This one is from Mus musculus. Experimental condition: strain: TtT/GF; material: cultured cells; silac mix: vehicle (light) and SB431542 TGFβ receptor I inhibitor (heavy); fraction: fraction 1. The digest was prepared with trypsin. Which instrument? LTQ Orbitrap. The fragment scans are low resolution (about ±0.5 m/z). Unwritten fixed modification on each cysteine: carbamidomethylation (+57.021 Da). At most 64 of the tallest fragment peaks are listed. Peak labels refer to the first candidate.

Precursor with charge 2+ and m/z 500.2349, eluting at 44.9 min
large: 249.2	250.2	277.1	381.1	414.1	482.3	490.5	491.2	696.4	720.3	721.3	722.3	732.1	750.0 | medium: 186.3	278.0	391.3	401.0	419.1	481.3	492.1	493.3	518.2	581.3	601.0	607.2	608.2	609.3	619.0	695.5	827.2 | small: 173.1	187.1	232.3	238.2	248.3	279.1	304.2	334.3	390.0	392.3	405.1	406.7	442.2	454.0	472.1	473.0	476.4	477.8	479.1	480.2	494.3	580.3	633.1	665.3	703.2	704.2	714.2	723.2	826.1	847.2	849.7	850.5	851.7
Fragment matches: y2 (250.2) | y3 (381.1) | y4 (482.3) | y5 (581.3) | y6 (696.4) | y7 (827.2) | y7++ (414.1) | b2 (173.1) | b3 (304.2) | b4 (419.1) | b5 (518.2) | b6 (619.0) | b8 (847.2) | y2-H2O (232.3) | b4-H2O (401.0) | b7-H2O (732.1)
Sequences that fit:
1. GDMDVTMPK[Label:13C(6)] [almost certain, 99%]
Mods: a heavy SILAC label on K9
Calculated mass: 998.4508 Da
Error: +4.4 ppm
Explained intensity: 35%
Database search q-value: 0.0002
Protein match: AHNAK nucleoprotein (Ahnak, E9Q616)
Position in protein: 1781-1789
Taxon: Mus musculus
Measured neutral mass: 998.455 Da
Residues the ladder does not order: G1-D2